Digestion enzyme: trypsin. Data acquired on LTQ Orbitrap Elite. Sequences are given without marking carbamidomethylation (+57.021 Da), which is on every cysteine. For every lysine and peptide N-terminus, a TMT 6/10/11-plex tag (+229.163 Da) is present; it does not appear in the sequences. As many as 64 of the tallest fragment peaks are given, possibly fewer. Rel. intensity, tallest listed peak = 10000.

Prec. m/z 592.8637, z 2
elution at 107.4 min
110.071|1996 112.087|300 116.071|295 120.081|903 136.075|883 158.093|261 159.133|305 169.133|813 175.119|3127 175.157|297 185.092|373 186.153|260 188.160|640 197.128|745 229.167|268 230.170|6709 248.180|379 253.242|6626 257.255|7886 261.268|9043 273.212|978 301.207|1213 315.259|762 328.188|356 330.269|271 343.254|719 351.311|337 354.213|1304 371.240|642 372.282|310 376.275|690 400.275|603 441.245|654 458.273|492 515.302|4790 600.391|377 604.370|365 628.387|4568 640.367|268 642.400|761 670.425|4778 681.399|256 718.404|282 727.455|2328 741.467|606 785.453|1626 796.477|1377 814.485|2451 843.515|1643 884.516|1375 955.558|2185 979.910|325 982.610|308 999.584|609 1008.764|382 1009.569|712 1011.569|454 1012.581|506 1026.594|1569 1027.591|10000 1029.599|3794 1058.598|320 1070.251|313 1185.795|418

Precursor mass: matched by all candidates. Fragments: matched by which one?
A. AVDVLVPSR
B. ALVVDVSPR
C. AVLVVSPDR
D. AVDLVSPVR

D: AVDLVSPVR. A count of matched b and y ions gives 9 for A, 5 for B, 5 for C and 12 for D.

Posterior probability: 0.99
Matched peaks: 230.170 intact tag | 515.302 b3+ | 670.425 y6+ | 628.387 b4+ | 175.119 y1+ | 814.485 b6+ | 727.455 b5+ | 785.453 y7+ | 796.477 b6-H2O+ | 884.516 y8+ | 354.213 y3-NH3+ | 301.207 b1+ | 273.212 a1+ | 441.245 y4-NH3+ | 371.240 y3+ | 400.275 b2+ | 458.273 y4+ | 600.391 a4+ | 328.188 internal VDL | 372.282 a2+ | 112.087 immonium R-NH3 | 158.093 y1-NH3+